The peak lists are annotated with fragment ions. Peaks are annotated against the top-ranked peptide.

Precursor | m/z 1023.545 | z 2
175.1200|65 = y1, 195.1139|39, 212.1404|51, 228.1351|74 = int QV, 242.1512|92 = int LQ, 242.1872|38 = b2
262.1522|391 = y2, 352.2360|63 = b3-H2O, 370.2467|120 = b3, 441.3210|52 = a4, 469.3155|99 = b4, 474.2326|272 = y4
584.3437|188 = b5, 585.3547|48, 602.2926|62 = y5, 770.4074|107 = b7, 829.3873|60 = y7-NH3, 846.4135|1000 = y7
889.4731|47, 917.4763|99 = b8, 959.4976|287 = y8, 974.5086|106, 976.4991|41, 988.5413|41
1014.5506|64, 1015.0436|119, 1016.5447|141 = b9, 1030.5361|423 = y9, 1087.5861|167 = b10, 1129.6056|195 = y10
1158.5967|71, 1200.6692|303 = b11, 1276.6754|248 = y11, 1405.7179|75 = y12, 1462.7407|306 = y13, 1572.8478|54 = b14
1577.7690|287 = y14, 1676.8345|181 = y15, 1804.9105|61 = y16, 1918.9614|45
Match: KLQVDGEFVALPFQPDSR
Confidence: 99%
Also possible: none close
Formula: C93H144N24O28
Theoretical neutral mass: 2045.0582 Da
Share of listed intensity explained: 89%
Backbone bonds with an ion: 14 of 17
Species: Equus caballus
Measured neutral mass: 2045.075 Da
Residues the ladder does not order: K1-L2, P12-F13, P15-D16

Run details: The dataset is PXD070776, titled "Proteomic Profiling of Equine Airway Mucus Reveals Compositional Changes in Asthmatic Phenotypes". The sample was sourced from Equus caballus. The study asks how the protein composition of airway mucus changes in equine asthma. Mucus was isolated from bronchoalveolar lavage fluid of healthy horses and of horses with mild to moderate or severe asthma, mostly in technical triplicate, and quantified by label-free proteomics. Conditions of this sample: material: airway mucus from bronchoalveolar lavage fluid; extract: Alcian Blue precipitated mucus pellet, FASP tryptic digest. enzyme=trypsin. Acquisition details: instrument Q Exactive HF, fragmentation HCD.